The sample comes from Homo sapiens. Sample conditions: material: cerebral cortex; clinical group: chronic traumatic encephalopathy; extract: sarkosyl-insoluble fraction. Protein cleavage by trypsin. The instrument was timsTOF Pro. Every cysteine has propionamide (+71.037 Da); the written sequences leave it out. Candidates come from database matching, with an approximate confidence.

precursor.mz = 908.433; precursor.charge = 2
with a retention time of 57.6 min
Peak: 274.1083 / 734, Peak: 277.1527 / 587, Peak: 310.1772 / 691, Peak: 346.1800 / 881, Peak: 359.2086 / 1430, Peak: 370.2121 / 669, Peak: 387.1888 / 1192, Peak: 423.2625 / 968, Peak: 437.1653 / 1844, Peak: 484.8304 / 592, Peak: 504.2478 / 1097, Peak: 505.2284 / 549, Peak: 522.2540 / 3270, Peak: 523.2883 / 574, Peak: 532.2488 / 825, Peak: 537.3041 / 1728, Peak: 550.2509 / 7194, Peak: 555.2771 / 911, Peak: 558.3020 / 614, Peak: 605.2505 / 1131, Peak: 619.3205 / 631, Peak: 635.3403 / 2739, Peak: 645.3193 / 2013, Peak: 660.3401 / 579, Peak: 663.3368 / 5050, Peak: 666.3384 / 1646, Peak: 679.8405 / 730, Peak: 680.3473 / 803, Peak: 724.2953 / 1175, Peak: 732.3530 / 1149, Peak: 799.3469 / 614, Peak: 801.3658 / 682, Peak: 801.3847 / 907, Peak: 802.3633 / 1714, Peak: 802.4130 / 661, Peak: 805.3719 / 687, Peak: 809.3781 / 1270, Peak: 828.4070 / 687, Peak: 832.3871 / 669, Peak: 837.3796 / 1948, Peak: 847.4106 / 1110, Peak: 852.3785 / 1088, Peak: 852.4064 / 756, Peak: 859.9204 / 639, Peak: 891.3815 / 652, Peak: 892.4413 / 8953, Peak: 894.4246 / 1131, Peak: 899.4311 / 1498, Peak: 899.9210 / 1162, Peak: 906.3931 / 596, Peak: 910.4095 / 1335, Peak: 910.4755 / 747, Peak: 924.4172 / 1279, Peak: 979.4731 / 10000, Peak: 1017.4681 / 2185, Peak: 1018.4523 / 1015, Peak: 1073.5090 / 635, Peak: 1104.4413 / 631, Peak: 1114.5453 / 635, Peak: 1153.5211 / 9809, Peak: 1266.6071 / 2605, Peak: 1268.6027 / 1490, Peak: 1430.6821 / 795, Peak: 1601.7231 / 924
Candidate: ITGDYLCSPEENIYK 99%
Mods: only the fixed ones | Theoretical neutral mass: 1814.8397 Da | Share of listed intensity explained: 65% | Bonds covered: 10 of 14 | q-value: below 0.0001 | From protein: Protein unc-119 homolog A (UNC119, Q13432) | Protein positions: 71-85 | Protein's organism: Homo sapiens
Assigned peaks:
310.18 y2
387.19 b4
423.26 y3
437.17 internal-TGDY
522.25 a5
532.25 b5-18
537.30 y4
550.25 b5
635.34 a6
645.32 b6-18
663.34 b6
666.34 y5
801.37 y13(2+)
837.38 b7
892.44 y7
899.43 parent-18(2+)
899.92 parent-17(2+)
906.39 b8-18
924.42 b8
979.47 y8
1153.52 y9
1266.61 y10
1601.72 y13